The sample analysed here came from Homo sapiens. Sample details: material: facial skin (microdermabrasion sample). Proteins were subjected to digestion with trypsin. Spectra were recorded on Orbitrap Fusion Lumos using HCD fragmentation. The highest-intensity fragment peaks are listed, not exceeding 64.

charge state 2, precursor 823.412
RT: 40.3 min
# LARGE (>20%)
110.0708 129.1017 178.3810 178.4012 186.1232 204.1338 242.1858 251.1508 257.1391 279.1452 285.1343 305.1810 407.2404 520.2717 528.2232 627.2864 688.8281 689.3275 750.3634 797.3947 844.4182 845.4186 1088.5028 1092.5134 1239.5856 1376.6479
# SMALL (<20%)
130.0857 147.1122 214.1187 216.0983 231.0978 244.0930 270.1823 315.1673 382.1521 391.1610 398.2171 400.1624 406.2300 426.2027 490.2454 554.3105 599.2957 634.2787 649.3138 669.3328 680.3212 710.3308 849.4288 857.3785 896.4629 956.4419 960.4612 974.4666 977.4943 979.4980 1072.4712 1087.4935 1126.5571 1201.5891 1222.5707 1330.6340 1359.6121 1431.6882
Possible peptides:
- (cam)-VLHFDQVTENTTGK | 0.70
Neutral mass: 1644.809 Da
Peak annotations: 147.1122 y1 +K | 204.1338 y2 +G | 305.1810 y3 +T | 406.2300 y4 +T | 520.2717 y5 +N | 649.3138 y6 +E | 750.3634 y7 +T | 849.4288 y8 +V | 977.4943 y9 +Q | 1092.5134 y10 +D | 1239.5856 y11 +F | 1376.6479 y12 +H | 688.8281 y12++ | 270.1823 b2 +(cam)-VL | 407.2404 b3 +H | 554.3105 b4 +F | 669.3328 b5 +D | 797.3947 b6 +Q | 896.4629 b7 +V | 1126.5571 b9 +TE | 130.0857 y1-NH3 | 186.1232 y2-H2O | 960.4612 y9-NH3 | 1359.6121 y12-NH3 | 680.3212 y12-NH3++ | 979.4980 b8-H2O | 490.2454 b8-H2O++ | 1222.5707 b10-H2O | 129.1017 a1 | 242.1858 a2 | 216.0983 int. NT | 231.0978 int. TE | 244.0930 int. DQ | 251.1508 int. LH | 257.1391 int. HF-CO | 285.1343 int. HF | 391.1610 int. FDQ | 398.2171 int. LHF | 400.1624 int. HFD | 528.2232 int. HFDQ | 110.0708 imm H | 689.3275 y12++ 13C